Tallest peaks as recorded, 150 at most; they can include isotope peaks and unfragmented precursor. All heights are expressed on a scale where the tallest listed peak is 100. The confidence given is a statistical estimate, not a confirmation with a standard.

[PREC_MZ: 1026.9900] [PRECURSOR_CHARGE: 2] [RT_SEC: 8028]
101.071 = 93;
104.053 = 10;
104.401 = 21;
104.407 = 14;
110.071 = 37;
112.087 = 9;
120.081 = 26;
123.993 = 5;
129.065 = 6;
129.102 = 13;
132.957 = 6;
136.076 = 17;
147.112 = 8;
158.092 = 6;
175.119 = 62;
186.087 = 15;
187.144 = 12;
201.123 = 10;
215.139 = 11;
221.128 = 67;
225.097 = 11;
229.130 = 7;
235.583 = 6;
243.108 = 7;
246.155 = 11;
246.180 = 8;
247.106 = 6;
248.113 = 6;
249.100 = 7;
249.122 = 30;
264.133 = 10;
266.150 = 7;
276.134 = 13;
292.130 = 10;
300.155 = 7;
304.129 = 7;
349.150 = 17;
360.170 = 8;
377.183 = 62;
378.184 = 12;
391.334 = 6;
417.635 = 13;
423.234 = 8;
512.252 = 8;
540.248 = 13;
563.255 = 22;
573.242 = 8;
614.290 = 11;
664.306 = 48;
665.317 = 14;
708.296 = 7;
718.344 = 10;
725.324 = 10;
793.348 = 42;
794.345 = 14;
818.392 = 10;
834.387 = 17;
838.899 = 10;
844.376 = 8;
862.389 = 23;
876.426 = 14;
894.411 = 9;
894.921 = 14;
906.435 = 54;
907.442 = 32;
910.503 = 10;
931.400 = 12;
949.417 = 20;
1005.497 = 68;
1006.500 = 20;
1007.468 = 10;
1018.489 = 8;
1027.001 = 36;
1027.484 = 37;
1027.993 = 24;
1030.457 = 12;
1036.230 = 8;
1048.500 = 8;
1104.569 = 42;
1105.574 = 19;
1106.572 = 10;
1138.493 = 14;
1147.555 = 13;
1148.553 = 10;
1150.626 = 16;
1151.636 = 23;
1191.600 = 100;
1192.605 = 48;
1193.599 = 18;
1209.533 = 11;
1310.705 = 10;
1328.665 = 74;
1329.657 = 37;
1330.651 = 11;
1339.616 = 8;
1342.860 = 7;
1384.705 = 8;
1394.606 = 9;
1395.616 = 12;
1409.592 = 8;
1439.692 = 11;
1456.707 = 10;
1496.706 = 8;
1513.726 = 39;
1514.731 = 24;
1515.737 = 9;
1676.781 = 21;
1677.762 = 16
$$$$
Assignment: TFQYGQHSVVLETGEMAR (high)
Modifications: none
Calculated monoisotopic mass: 2051.9735 Da
Precursor mass error: -3.9 ppm
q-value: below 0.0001
Protein match: Polyribonucleotide nucleotidyltransferase (pnp, Q7WCQ0)
Taxon: Bordetella bronchiseptica
Order not fixed by the main ion series: T1-F2, G14-E15
Ions assigned:
175.119,y1+ +R
246.155,y2+ +A
563.255,y5+ +GEM
664.306,y6+ +T
793.348,y7+ +E
906.435,y8+ +L
1005.497,y9+ +V
1104.569,y10+ +V
1191.600,y11+ +S
1328.665,y12+ +H
1456.707,y13+ +Q
1513.726,y14+ +G
249.122,b2+ +TF
377.183,b3+ +Q
540.248,b4+ +Y
725.324,b6+ +GQ
862.389,b7+ +H
949.417,b8+ +S
1048.500,b9+ +V
1147.555,b10+ +V
1676.781,b15+
838.899,b15++
158.092,y1-NH3+
229.130,y2-NH3+
360.170,y3-NH3+
1439.692,y13-NH3+
1496.706,y14-NH3+
894.411,y16-NH3++
708.296,b6-NH3+
844.376,b7-H2O+
931.400,b8-H2O+
1030.457,b9-H2O+
221.128,a2+
512.252,a4+
834.387,a7+
1018.489,prec-NH3++
186.087,internal GQ
225.097,internal HS
264.133,internal QY-CO
276.134,internal FQ
292.130,internal QY
349.150,internal QYG
423.234,internal HSVV
101.071,imm(Q)
104.053,imm(M)
110.071,imm(H)
112.087,imm(R-NH3)
120.081,imm(F)
136.076,imm(Y)
378.184,b3+ iso1
794.345,y7+ iso1
894.921,y16-NH3++ iso1
907.442,y8+ iso1
1006.500,y9+ iso1
1105.574,y10+ iso1
1106.572,y10+ iso2
1148.553,b10+ iso1
1192.605,y11+ iso1
1193.599,y11+ iso2
1329.657,y12+ iso1
1330.651,y12+ iso2
1514.731,y14+ iso1
1515.737,y14+ iso2

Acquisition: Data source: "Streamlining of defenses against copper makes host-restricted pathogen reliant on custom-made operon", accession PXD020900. The sample is from Bordetella bronchiseptica. Proteins were subjected to digestion with trypsin. Source instrument: Q Exactive.